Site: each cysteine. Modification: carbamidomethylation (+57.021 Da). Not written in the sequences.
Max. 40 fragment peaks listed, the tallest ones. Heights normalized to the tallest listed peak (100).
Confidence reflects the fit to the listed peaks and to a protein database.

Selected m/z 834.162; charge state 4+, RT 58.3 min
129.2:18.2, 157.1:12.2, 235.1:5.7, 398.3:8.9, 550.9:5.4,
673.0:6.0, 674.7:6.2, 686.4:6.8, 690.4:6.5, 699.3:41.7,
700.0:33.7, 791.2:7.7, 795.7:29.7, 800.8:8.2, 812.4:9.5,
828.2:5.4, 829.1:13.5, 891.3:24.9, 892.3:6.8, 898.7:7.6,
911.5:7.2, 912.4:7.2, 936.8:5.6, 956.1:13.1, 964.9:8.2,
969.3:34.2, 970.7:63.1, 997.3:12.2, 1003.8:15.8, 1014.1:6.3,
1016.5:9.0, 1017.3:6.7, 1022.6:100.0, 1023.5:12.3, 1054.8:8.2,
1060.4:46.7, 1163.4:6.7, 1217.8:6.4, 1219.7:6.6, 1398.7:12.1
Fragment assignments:
699.3  y12++
956.1  y16++
936.8  y24+++
1022.6  y27+++
157.1  b2
911.5  b17++
969.3  b18++
997.3  y26-H2O+++
398.3  a5
129.2  a2 or y1-H2O
1016.5  y27-H2O+++ or y27-NH3+++
Peptide call: GVLGVTDRPNVSIDFNHDPHSSTFHLDQTK 0.90
PTMs: none; Elemental formula: C145H221N43O48; Theoretical neutral mass: 3332.6174 Da; Intensity explained: 40%; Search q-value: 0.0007; Residues whose order the peaks leave open: G1-V2, G4-T6, D7-D14, F15-H17, P19-K30

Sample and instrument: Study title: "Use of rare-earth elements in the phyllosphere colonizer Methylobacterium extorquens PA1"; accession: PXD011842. Species: Methylorubrum extorquens PA1. Sample conditions: strain: PA1; material: bacterial cells. Cleavage enzyme: trypsin. MS2 spectra: HCD, acquired on Orbitrap Fusion. Fragment tolerance: 0.5 m/z.